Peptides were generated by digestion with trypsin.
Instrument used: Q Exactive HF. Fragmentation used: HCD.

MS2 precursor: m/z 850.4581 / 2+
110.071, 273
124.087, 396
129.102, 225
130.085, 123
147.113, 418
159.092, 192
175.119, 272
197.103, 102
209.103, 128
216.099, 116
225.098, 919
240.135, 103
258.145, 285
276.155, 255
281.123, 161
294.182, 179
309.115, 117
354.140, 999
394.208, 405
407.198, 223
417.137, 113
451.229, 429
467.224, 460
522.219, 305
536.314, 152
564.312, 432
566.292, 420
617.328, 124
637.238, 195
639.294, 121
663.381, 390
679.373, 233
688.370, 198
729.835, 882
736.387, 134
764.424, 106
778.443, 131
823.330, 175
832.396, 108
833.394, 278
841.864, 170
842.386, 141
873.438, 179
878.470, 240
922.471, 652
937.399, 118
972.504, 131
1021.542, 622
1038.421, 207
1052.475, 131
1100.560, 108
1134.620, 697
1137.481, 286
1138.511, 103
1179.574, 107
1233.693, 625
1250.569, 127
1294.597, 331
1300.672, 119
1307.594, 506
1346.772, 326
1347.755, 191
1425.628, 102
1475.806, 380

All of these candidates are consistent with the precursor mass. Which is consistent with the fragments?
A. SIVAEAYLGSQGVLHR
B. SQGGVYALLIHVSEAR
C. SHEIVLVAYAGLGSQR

Choose C, SHEIVLVAYAGLGSQR. Number of matched b and y ions: 1 for A, 2 for B and 15 for C.

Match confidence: 99%
Fragment annotation: 110.071 = imm(H), 175.119 = y1, 197.103 = a2, 216.099 = internal SQ, 225.098 = b2, 240.135 = internal LGS-H2O, 258.145 = internal LGS, 354.140 = b3, 467.224 = b4, 566.292 = b5, 617.328 = y6, 679.373 = b6, 688.370 = y7, 778.443 = b7, 922.471 = y9, 1021.542 = y10, 1134.620 = y11, 1233.693 = y12, 1346.772 = y13, 1475.806 = y14